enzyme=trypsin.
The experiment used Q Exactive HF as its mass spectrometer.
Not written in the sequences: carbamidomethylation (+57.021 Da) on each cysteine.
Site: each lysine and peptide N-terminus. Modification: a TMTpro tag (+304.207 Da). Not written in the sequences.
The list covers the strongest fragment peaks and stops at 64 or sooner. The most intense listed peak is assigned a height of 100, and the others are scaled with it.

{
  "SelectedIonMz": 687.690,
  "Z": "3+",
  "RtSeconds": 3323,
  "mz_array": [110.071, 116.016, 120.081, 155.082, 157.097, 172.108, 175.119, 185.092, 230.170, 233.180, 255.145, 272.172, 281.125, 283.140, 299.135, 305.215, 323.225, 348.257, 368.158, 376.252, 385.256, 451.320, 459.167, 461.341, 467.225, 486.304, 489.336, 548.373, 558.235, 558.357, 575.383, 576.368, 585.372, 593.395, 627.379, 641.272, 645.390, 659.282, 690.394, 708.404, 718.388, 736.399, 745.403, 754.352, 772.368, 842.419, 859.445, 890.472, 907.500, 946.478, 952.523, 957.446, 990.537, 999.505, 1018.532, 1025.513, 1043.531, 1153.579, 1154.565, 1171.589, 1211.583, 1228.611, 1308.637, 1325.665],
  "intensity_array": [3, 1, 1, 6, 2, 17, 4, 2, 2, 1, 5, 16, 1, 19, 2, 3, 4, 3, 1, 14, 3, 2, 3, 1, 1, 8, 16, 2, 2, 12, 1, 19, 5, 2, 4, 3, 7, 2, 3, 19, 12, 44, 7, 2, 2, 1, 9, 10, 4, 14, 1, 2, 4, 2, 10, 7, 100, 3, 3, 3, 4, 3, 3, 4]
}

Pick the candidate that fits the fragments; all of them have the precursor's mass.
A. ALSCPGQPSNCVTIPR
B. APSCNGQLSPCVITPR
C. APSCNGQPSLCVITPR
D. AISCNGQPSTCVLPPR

It's A: ALSCPGQPSNCVTIPR. b and y ions matched to peaks: 18 for A, 6 for B, 6 for C and 7 for D.

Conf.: high, 99%
Peaks accounted for:
y1: 175.119
y2: 272.172
y3: 385.256
y4: 486.304
y5: 585.372
y6: 745.403
y7: 859.445
y8: 946.478
y9: 1043.531
y10: 1171.589
y11: 1228.611
y12: 1325.665
b1: 376.252
b2: 489.336
b3: 576.368
b4: 736.399
b6: 890.472
b7: 1018.532
y2-17: 255.145
y7-17: 842.419
y9-18: 1025.513
y10-18: 1153.579
y10-17: 1154.565
y11-17: 1211.583
y12-17: 1308.637
b3-18: 558.357
b4-18: 718.388
a1: 348.257
a2: 461.341
a3: 548.373
a4: 708.404
a7: 990.537
internal PG: 155.082
internal PS-28: 157.097
internal PS: 185.092
internal PSN-18: 281.125
internal PGQ: 283.140
internal PSN: 299.135
internal PSNC: 459.167
internal PGQPS: 467.225
internal PSNCV: 558.235
internal PSNCVT: 659.282
whole tag: 305.215